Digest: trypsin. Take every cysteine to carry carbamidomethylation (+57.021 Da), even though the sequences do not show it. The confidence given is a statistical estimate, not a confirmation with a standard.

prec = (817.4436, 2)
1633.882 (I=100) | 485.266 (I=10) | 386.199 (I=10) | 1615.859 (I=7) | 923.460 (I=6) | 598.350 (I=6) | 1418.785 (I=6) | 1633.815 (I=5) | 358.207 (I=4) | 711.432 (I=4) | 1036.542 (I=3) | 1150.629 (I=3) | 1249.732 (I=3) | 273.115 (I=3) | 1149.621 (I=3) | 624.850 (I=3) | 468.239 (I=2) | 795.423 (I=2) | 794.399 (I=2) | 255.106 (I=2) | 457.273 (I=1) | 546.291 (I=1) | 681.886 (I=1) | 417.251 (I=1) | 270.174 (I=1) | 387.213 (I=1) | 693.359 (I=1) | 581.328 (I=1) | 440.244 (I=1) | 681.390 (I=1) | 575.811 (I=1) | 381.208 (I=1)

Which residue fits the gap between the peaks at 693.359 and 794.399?
That is a gap of 101.040, so it matches threonine (T) (residue mass 101.048).

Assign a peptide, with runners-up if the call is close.
NTGLVIIETFENRK
ID confidence: 0.99

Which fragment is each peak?
1633.882: prec; 485.266: b5; 386.199: b4; 923.460: y7; 598.350: b6; 1418.785: y12; 358.207: a4; 711.432: b7; 1036.542: y8; 1150.629: y9 iso1; 273.115: b3; 1149.621: y9; 624.850: y10(2+); 468.239: b5-17; 794.399: y6; 255.106: b3-18; 457.273: a5; 546.291: y4; 681.886: y11(2+) iso1; 417.251: y3; 693.359: y5; 581.328: b6-17; 681.390: y11(2+)

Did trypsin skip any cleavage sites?
1: after R13.

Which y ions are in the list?
y3, y4, y5, y6, y7, y8, y9, y10, y11 and y12.